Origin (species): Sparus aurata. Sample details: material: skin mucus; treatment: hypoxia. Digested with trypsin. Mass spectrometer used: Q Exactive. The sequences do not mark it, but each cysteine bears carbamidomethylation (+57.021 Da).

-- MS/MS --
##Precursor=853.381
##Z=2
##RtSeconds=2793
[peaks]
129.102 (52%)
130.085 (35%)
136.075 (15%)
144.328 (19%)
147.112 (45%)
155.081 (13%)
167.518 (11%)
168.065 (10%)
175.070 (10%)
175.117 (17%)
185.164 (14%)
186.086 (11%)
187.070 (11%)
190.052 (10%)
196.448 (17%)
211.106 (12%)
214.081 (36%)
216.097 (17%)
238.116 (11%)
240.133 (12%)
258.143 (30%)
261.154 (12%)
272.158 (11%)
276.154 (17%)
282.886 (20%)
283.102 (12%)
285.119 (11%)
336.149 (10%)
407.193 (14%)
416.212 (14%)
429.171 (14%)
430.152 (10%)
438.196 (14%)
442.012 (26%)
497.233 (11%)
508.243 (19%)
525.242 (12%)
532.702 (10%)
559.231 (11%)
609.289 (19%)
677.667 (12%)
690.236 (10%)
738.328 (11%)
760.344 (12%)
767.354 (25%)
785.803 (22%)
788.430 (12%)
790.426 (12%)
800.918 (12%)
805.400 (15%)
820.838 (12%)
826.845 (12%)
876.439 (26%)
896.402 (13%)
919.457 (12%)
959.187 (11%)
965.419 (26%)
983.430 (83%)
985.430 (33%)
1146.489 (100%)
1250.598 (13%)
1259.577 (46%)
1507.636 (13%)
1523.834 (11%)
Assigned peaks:
147.11: y1
276.15: y2
407.19: y3
508.24: y4
609.29: y5
767.35: y7
896.40: y8
983.43: y9
1146.49: y10
1259.58: y11
129.10: y1-H2O
130.09: y1-NH3
258.14: y2-H2O
965.42: y9-H2O
214.08: b3-H2O
429.17: b5-H2O
430.15: b5-NH3
175.07: internal-SS
216.10: internal-SQ
416.21: internal-SSQL
136.08: immonium Y
Putative IDs:
#1 GSSSQLYSESATTMEK [near certain, 99%]
Chemical formula: C69H112N18O30S
Bonds covered: 10 of 15
Source protein: HEAT repeat-containing protein 5B (HEATR5B, A0A671VDE9)
Precursor neutral mass: 1704.747 Da
Order not shown by the fragments: G1-Q5, S10-A11